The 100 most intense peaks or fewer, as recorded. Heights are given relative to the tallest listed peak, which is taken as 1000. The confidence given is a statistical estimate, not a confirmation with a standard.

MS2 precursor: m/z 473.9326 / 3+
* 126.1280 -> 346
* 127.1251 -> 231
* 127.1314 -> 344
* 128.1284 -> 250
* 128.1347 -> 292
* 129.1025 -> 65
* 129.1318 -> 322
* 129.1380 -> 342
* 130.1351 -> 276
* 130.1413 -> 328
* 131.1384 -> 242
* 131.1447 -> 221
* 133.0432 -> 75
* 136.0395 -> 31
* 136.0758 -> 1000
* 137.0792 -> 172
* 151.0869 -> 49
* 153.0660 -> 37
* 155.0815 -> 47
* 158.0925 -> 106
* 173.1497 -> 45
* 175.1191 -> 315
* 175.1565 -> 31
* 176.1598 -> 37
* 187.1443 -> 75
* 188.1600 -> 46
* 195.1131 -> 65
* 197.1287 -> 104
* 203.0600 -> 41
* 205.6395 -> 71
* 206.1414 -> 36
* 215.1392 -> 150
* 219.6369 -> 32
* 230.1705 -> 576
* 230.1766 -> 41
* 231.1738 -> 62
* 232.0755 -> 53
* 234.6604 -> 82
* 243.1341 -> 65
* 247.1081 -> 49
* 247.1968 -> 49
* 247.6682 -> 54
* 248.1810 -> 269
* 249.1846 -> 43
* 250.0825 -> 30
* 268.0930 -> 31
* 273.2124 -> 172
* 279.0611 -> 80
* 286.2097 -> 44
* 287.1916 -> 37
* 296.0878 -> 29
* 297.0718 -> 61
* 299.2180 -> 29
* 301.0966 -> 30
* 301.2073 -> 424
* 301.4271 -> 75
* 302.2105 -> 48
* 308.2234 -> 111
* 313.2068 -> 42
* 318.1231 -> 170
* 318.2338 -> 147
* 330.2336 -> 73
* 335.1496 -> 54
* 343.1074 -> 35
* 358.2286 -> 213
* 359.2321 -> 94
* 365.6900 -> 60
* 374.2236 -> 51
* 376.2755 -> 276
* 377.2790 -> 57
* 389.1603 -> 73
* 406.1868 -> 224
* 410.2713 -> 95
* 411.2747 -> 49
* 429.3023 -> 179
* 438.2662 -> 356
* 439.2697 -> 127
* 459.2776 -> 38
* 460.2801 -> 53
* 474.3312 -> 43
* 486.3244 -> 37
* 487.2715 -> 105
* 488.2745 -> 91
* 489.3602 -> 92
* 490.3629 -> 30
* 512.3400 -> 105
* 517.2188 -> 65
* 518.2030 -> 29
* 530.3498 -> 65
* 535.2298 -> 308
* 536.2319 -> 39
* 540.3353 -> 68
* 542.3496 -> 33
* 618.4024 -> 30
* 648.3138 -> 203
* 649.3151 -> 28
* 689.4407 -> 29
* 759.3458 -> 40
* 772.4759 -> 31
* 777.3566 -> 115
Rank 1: AK(+229.16)TLEIEAC(+57.02)R
Confidence in the match: almost certain, 99%
Intensity explained: 49%; Bonds covered: 8 of 9; Source protein: Neurofilament light polypeptide (Nefl, P08551); Residues: 315-324; Organism: Mus musculus; Precursor neutral mass: 1418.776 Da; Order taken from the database: A1-K2
Identified fragments:
* 126.1280 = reporter
* 127.1251 = reporter
* 127.1314 = reporter
* 128.1284 = reporter
* 128.1347 = reporter
* 129.1318 = reporter
* 129.1380 = reporter
* 130.1351 = reporter
* 130.1413 = reporter
* 131.1384 = reporter
* 131.1447 = reporter
* 133.0432 = imm. C(cam)
* 158.0925 = y1-NH3
* 175.1191 = y1
* 230.1705 = tag ion
* 231.1738 = tag ion iso1
* 318.1231 = y2-NH3
* 335.1496 = y2
* 389.1603 = y3-NH3
* 406.1868 = y3
* 429.3023 = b2
* 512.3400 = b3-H2O
* 517.2188 = y4-H2O
* 518.2030 = y4-NH3
* 530.3498 = b3
* 535.2298 = y4
* 536.2319 = y4 iso1
* 648.3138 = y5
* 649.3151 = y5 iso1
* 759.3458 = y6-H2O
* 772.4759 = b5
* 777.3566 = y6

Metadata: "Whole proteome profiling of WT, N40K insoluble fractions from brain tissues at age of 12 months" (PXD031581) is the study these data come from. The sample under study is from Mus musculus. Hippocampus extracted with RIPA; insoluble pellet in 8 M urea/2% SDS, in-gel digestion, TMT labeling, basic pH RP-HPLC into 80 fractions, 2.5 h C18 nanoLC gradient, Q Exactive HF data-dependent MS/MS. Sample conditions: run type: fraction series; material: hippocampus; time: 12 months of age; extract: RIPA-insoluble fraction (8 M urea, 2% SDS); tmt mix: wild type and N40K transgenic; fraction: 33. Enzyme: trypsin. Spectra were recorded on Q Exactive HF using HCD fragmentation.